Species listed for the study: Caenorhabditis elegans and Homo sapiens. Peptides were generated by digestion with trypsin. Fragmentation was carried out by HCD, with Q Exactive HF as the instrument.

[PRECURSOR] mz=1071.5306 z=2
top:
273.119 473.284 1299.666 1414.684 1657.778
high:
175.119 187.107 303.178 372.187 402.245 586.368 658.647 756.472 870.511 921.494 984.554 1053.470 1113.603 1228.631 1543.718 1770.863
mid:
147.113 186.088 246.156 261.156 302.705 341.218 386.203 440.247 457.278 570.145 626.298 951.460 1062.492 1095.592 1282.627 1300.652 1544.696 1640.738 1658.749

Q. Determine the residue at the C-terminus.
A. R = arginine.

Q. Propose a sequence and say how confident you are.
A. VSGQLNEDADENNGLLAVQR
Estimated probability: 0.99

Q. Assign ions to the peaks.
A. y1 = 175.119; internal GQ = 186.088; b2 = 187.107; internal SGQ = 273.119; y2 = 303.178; b4 = 372.187; internal SGQL = 386.203; y3 = 402.245; y4 = 473.284; y5 = 586.368; y7 = 756.472; y8 = 870.511; y9 = 984.554; y10-H2O = 1095.592; y10 = 1113.603; y11 = 1228.631; y12-NH3 = 1282.627; y12 = 1299.666; y13 = 1414.684; y15-NH3 = 1640.738; y15 = 1657.778; y16 = 1770.863

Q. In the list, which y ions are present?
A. y1, y2, y3, y4, y5, y7, y8, y9, y10, y11, y12, y13, y15 and y16.